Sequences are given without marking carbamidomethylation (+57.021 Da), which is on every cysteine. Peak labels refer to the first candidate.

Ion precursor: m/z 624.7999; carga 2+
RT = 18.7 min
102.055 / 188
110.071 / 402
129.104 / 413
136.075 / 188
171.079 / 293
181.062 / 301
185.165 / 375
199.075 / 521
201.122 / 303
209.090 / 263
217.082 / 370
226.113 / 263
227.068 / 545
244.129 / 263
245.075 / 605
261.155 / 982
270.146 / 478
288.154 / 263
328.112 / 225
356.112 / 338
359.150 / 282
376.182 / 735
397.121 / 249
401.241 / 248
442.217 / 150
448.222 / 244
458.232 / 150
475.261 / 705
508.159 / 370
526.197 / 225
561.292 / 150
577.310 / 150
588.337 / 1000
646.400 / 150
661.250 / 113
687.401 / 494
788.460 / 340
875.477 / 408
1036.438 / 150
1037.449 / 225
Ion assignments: 261.155 -> y2 | 376.182 -> y3 | 475.261 -> y4 | 588.337 -> y5 | 687.401 -> y6 | 788.460 -> y7 | 875.477 -> y8 | 245.075 -> b2 | 244.129 -> y2-NH3 | 359.150 -> y3-NH3 | 458.232 -> y4-NH3 | 227.068 -> b2-H2O | 356.112 -> b3-H2O | 102.055 -> a1 | 217.082 -> a2 | 201.122 -> internal-TV | 270.146 -> internal-STV-H2O | 288.154 -> internal-STV | 401.241 -> internal-STVL
Match: EDESTVLVDNK - 99%
Modified residues: none; Calculated monoisotopic mass: 1247.5881 Da; Share of listed intensity explained: 62%; Cleavages seen: 8 of 10; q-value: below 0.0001; Organism: Oryctolagus cuniculus; Order not shown by the fragments: E1-D2, N10-K11

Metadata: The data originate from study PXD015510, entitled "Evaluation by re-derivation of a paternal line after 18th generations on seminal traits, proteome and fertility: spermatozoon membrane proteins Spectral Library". Species: Oryctolagus cuniculus cuniculus. The study asks whether 18 generations of selection for daily growth in a paternal rabbit line changed seminal traits, seminal plasma and sperm proteome, and fertility, comparing two groups re-derived from vitrified embryos. This dataset is the spectral library for spermatozoon membrane proteins, built from a pool of all membrane samples. Sample details: strain: paternal line R; material: spermatozoa. Enzymatic digestion was performed using trypsin. Data were collected on TripleTOF 5600.